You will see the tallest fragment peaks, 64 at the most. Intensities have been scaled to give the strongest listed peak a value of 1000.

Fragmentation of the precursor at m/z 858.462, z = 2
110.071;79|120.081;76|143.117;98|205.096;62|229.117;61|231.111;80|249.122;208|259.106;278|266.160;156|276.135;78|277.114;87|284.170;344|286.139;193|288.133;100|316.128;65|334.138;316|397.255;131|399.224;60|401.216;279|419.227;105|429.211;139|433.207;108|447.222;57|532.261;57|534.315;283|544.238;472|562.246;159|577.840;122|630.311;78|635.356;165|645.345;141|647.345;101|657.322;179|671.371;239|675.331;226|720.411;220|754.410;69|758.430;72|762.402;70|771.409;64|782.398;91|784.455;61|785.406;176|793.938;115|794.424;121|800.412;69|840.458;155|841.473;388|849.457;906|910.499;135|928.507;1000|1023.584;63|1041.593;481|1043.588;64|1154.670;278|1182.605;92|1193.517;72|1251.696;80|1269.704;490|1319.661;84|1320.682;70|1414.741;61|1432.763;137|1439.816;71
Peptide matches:
- EFGIDLISGLHHLHK (0.99)
Mods: none; Elemental formula: C79H122N22O21; Theoretical neutral mass: 1714.9155 Da; Cleavages seen: 14 of 14; Source protein: Serine/threonine-protein kinase ULK4 (ULK4, Q96C45); Organism: Homo sapiens
Interpreted peaks:
* 110.071 = immonium H
* 120.081 = immonium F
* 205.096 = internal FG
* 229.117 = internal ID
* 249.122 = a2
* 259.106 = b2-H2O
* 266.160 = y2-H2O
* 277.114 = b2
* 284.170 = y2
* 286.139 = internal GID
* 316.128 = b3-H2O
* 334.138 = b3
* 397.255 = y3
* 399.224 = internal GIDL
* 419.227 = a4
* 429.211 = b4-H2O
* 433.207 = internal FGID
* 447.222 = b4
* 534.315 = y4
* 544.238 = b5-H2O
* 562.246 = b5
* 577.840 = y10(2+)
* 635.356 = y11(2+)
* 657.322 = b6-H2O
* 671.371 = y5
* 675.331 = b6
* 720.411 = y13(2+)
* 784.455 = y6
* 785.406 = b14(2+)
* 793.938 = y14(2+)
* 841.473 = y7
* 849.457 = p-H2O(2+)
* 910.499 = y8-H2O
* 928.507 = y8
* 1023.584 = y9-H2O
* 1041.593 = y9
* 1154.670 = y10
* 1182.605 = b11
* 1251.696 = y11-H2O
* 1269.704 = y11
* 1319.661 = b12
* 1414.741 = b13-H2O
* 1432.763 = b13
* 1439.816 = y13

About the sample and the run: Source species: Homo sapiens. Cleaved with trypsin. Peptide fragmentation: HCD.